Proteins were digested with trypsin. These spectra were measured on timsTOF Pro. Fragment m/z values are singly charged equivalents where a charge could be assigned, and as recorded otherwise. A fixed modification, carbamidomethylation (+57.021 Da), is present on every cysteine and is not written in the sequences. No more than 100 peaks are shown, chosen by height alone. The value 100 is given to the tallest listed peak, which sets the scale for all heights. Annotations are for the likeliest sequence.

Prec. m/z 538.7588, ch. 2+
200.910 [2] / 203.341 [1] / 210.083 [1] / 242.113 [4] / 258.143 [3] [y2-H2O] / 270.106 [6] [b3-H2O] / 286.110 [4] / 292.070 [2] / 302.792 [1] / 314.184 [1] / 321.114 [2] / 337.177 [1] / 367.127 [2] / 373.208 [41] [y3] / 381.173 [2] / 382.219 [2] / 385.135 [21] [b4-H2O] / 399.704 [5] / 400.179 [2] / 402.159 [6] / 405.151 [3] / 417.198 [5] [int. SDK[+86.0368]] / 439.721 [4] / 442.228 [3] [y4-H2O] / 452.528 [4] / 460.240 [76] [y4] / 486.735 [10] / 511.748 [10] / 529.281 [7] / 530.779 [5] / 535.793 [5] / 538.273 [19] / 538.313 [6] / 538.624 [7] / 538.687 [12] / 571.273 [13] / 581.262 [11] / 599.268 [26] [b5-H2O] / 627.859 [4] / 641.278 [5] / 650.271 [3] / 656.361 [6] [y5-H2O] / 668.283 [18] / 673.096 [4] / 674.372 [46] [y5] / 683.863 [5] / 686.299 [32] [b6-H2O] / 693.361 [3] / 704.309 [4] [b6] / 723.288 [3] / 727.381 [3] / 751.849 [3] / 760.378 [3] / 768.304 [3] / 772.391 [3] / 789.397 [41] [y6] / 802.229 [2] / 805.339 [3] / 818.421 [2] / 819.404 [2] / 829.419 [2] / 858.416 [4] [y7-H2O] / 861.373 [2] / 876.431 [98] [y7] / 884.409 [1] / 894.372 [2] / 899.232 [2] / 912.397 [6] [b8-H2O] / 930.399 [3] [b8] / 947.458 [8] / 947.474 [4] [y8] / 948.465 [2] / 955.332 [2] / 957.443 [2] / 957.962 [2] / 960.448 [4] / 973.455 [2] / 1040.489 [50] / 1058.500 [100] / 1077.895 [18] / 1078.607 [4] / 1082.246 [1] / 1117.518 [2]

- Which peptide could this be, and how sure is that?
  {"EASDK[+86.0368]SPEK": "90%"}

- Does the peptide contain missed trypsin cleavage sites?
  Zero.

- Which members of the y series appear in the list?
  y3, y4, y5, y6, y7 and y8.

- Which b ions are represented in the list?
  b6 and b8.